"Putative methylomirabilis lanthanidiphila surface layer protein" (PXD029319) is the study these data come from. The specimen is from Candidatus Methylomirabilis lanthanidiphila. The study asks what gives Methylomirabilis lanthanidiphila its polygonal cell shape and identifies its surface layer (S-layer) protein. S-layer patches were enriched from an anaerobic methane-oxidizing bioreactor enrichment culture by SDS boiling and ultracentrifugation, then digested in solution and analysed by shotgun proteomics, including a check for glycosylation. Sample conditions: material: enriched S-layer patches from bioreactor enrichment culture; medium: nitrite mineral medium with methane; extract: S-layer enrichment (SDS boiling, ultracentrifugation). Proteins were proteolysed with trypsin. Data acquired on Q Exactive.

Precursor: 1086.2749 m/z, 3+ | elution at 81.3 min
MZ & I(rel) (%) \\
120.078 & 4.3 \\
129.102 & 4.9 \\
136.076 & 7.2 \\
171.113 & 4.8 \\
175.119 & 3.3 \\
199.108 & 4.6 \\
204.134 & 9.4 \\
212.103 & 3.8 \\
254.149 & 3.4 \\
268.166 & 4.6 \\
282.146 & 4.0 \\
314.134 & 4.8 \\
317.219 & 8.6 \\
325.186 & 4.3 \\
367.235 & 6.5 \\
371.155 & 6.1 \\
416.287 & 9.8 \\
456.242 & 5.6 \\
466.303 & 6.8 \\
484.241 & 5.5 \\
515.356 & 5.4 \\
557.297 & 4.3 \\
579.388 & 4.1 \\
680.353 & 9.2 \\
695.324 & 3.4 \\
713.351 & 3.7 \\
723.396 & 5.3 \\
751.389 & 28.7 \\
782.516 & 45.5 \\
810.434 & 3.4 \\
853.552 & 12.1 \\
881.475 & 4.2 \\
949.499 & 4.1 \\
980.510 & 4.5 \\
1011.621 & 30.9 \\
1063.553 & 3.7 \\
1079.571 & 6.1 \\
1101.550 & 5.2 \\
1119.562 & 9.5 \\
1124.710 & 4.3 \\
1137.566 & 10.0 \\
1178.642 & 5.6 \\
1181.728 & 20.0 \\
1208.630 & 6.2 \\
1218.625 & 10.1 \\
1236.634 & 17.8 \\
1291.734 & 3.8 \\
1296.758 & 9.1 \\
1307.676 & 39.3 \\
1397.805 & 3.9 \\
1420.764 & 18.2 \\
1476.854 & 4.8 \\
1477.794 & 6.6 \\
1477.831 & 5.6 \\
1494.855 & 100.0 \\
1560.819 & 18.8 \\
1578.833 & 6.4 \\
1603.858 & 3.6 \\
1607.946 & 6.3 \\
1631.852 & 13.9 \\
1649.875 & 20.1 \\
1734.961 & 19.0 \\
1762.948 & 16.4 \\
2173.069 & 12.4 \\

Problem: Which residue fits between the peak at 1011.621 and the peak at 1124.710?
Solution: The gap amounts to 113.089; the matching residue is leucine or isoleucine (L/I) at residue mass 113.084.

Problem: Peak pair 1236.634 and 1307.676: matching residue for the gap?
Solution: The step is 71.042; alanine (A) has residue mass 71.037 and matches it.

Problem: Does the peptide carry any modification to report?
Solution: No modification to report.

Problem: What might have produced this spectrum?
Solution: YRFGGVAPTTSVALGTALPTDGIGTAPGLVVIGK (prob. 99%)

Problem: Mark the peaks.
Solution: y16+ 1494.855 | y8+ 782.516 | b13+ 1307.676 | y11+ 1011.621 | b7+ 751.389 | b17+ 1649.875 | y13+ 1181.728 | a18+ 1734.961 | b16-H2O+ 1560.819 | b14+ 1420.764 | b12+ 1236.634 | b18+ 1762.948 | b17-H2O+ 1631.852 | y9+ 853.552 | b12-H2O+ 1218.625 | b11+ 1137.566 | y4+ 416.287 | b11-H2O+ 1119.562 | y2+ 204.134 | b6+ 680.353 | y14+ 1296.758 | y3+ 317.219 | imm(Y) 136.076 | PGLVV internal 466.303 | b15+ 1477.794 | PGLV internal 367.235 | b16+ 1578.833 | y17+ 1607.946 | PTDG internal 371.155 | y16-NH3+ 1477.831 | PTDGI internal 484.241 | y5+ 515.356 | a7+ 723.396 | y1-H2O+ 129.102 | VA internal 171.113 | PTD internal 314.134 | y16-H2O+ 1476.854 | PT internal 199.108 | VAP internal 268.166 | PTTSVA internal 557.297 | GVAP internal 325.186 | y12+ 1124.710 | b9+ 949.499 | PGLVVI internal 579.388 | y15+ 1397.805

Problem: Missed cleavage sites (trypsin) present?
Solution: Yes, 1: after R2.

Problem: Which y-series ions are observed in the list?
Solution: y2, y3, y4, y5, y8, y9, y11, y12, y13, y14, y15, y16 and y17.

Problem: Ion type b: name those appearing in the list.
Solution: b6, b7, b9, b11, b12, b13, b14, b15, b16, b17 and b18.

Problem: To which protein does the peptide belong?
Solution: IPTL-CTERM protein sorting domain-containing protein (MELA_00855, A0A564ZIL9), residues 172 to 205.